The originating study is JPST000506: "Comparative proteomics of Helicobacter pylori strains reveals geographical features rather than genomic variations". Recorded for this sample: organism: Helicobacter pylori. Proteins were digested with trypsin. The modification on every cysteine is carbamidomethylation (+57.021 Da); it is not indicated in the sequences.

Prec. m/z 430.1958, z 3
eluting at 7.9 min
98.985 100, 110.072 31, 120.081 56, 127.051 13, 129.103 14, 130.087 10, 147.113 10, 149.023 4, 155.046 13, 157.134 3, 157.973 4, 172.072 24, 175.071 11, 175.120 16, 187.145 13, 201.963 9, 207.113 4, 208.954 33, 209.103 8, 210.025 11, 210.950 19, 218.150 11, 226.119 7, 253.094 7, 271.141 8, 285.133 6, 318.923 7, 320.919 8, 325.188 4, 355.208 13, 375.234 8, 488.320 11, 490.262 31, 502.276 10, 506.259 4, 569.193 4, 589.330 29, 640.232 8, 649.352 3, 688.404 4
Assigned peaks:
imm. H	110.072
imm. F	120.081
y1-H2O	129.103
y1-NH3	130.087
y1	147.113
a2	175.071
y2	218.150
y3	355.208
y4	502.276
b5	569.193
b6	640.232
Plausible peptides:
- DSDHNAFFHAK | 99%
Monoisotopic mass: 1287.5632 Da
Intensity explained: 30%
Bonds covered: 6 of 10
Organism: Helicobacter pylori
Neutral mass: 1287.566 Da
Order taken from the database: D1-N5